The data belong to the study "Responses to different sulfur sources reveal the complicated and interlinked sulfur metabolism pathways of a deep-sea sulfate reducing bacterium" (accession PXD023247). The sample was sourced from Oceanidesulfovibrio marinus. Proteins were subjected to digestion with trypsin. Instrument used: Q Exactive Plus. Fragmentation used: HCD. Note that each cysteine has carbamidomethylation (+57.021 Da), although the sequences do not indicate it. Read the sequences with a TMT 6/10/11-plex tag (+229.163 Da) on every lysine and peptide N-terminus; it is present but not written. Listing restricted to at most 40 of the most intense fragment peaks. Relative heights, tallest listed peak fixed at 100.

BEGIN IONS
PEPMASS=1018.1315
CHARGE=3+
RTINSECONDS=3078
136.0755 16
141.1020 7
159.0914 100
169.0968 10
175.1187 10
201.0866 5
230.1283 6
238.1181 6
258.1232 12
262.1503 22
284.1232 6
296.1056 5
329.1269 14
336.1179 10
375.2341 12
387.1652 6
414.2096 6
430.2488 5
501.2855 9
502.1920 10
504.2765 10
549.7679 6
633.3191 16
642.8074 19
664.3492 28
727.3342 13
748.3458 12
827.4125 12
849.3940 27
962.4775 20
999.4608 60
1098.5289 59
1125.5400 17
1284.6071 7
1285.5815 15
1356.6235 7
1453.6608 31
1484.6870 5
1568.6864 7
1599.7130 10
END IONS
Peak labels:
136.0755  imm(Y)
141.1020  internal PA-CO
159.0914  imm(W)
169.0968  internal PA
175.1187  y1
201.0866  internal EA
230.1283  internal WA-CO
258.1232  internal WA
262.1503  y2
284.1232  internal DPA
329.1269  internal PAC
336.1179  internal YGD
375.2341  y3
387.1652  internal WAE
430.2488  b2
501.2855  b3
502.1920  internal WAED
504.2765  y4
633.3191  y5
664.3492  b4
727.3342  y12^2+
748.3458  y6
827.4125  b5
849.3940  y7
962.4775  y8
999.4608  b7
1098.5289  b8
1125.5400  y9
1284.6071  b9
1285.5815  y10
1453.6608  y12
1484.6870  b11
1568.6864  y13
1599.7130  b12
ID: AEAYYGDVWAEDPACYLTDEEISR (confident)
PTMs: only the fixed ones
Monoisotopic mass: 3051.3647 Da
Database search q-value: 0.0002
From protein: Pre-heme d1 synthase (ahbC, A0A6P1ZKS9)
Protein positions: 370-393
Taxon: Oceanidesulfovibrio marinus
Order taken from the database: A1-E2, G6-D7, A10-E11, P13-A14